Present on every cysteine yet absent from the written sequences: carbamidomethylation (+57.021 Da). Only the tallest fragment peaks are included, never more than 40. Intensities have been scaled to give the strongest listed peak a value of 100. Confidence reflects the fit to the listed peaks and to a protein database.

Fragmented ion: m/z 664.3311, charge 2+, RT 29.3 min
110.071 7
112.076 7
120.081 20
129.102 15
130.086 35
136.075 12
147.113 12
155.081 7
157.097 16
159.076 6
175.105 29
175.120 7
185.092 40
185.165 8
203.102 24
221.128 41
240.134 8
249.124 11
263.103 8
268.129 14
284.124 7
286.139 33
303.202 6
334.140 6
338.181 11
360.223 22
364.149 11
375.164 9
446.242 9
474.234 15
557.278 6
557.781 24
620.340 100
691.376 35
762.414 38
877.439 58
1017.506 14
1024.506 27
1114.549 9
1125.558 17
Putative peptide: TTTFN[Deamidated]AAPYGGVK (0.99)
Mods: deamidation on N5; Calculated monoisotopic mass: 1326.6456 Da; Precursor mass error: +1.6 ppm; Backbone bonds with an ion: 9 of 12; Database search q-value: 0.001; Residues whose order the peaks leave open: P8-Y9, G11-V12
Fragment annotation:
* 120.081 = Imm-F
* 129.102 = y1-H2O
* 130.086 = y1-NH3
* 136.075 = Imm-Y
* 147.113 = y1
* 157.097 = internal GV
* 175.105 = a2
* 185.092 = b2-H2O
* 203.102 = b2
* 221.128 = internal TF-CO
* 240.134 = internal AAP
* 249.124 = internal TF
* 263.103 = internal FN[Deamidated]
* 286.139 = b3-H2O
* 303.202 = y3
* 334.140 = internal FN[Deamidated]A
* 360.223 = y4
* 364.149 = internal TFN[Deamidated]
* 375.164 = internal PYGG
* 474.234 = internal PYGGV
* 620.340 = y6
* 691.376 = y7
* 762.414 = y8
* 877.439 = y9
* 1024.506 = y10
* 1125.558 = y11

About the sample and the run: Proteolytic enzyme: trypsin. The fragmentation method was HCD, and the measurements were made on Q Exactive.